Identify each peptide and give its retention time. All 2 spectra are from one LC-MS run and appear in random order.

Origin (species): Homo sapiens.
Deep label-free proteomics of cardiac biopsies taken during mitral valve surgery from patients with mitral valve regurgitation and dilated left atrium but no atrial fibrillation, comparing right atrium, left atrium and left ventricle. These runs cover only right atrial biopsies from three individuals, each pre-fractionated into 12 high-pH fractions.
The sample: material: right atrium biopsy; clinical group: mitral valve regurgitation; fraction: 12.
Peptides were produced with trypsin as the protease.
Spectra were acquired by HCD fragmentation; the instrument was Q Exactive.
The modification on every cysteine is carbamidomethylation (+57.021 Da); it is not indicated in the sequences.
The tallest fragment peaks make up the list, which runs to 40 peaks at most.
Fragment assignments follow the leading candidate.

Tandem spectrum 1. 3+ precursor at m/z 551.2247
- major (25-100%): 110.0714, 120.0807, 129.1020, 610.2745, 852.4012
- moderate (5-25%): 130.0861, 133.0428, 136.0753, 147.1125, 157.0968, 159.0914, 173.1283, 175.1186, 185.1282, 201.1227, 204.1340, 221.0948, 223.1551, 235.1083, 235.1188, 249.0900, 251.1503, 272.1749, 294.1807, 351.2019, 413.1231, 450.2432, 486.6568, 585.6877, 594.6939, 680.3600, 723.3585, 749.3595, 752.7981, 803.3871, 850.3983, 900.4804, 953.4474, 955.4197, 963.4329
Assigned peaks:
Imm-H	110.0714
Imm-F	120.0807
y1-H2O	129.1020
y1-NH3	130.0861
Imm-C(cam)	133.0428
y1	147.1125
SL-CO internal	173.1283
SL internal	201.1227
y2	204.1340
a2	235.1083
y3	351.2019
DCH internal	413.1231
b7 2+	486.6568
b9-H2O 2+	585.6877
b9 2+	594.6939
y6	680.3600
y12 2+	752.7981
y8	955.4197
First choice: FDCHHCN(+0.98)ESLFGK
ID confidence: very strong
Alternative assignments: none
Eluted at 26.4 min

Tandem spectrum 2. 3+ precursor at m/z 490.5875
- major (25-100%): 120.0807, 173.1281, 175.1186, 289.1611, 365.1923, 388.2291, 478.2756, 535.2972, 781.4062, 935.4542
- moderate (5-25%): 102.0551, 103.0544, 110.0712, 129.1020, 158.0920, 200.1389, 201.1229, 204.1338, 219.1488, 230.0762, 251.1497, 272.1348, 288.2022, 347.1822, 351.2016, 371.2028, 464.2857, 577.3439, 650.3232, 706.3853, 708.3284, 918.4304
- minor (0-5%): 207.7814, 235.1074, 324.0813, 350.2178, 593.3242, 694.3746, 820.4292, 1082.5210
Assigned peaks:
Imm-E	102.0551
Imm-H	110.0712
Imm-F	120.0807
y1-NH3	158.0920
y1	175.1186
a2	200.1389
ND internal	230.0762
LH internal	251.1497
y3-NH3	272.1348
y3	289.1611
b3-H2O	347.1822
HLV internal	350.2178
b3	365.1923
y4-NH3	371.2028
y4	388.2291
b4	478.2756
y5	535.2972
b5	577.3439
y6	650.3232
b6	706.3853
b7	820.4292
b8-NH3	918.4304
b8	935.4542
b9	1082.5210
First choice: NLHLVENDFVGGR
ID confidence: very strong
Alternative assignments: none
Eluted at 38.0 min